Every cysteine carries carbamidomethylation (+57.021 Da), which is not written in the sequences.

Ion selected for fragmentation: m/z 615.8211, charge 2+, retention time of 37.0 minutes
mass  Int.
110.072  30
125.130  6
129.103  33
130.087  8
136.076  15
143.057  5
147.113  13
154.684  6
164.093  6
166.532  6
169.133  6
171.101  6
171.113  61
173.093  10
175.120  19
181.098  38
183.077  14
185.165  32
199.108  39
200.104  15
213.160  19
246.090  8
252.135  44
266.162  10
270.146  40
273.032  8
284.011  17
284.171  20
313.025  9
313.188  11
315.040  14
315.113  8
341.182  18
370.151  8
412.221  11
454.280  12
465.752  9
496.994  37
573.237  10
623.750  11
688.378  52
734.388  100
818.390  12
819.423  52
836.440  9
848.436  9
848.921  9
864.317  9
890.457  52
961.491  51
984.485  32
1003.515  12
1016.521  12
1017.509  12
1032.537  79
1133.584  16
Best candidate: PTAAAMAYGLHK (0.99)
Modifications: none
Chemical formula: C55H87N15O15S
Error: +4.0 ppm
Share of listed intensity explained: 59%
Bond coverage: 9 of 11
Neutral mass: 1229.628 Da
Interpreted peaks: imm H 110.07, y1-H2O 129.10, y1-NH3 130.09, imm Y 136.08, y1 147.11, a2 171.11, TA internal 173.09, b2-H2O 181.10, b2 199.11, b3-H2O 252.14, y2-H2O 266.16, b3 270.15, y2 284.17, a4 313.19, b4 341.18, b5 412.22, y4 454.28, y6 688.38, y7 819.42, y8 890.46, y9 961.49, y10 1032.54, y11 1133.58

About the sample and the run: Organism(s): Homo sapiens. Peptides were fragmented with HCD.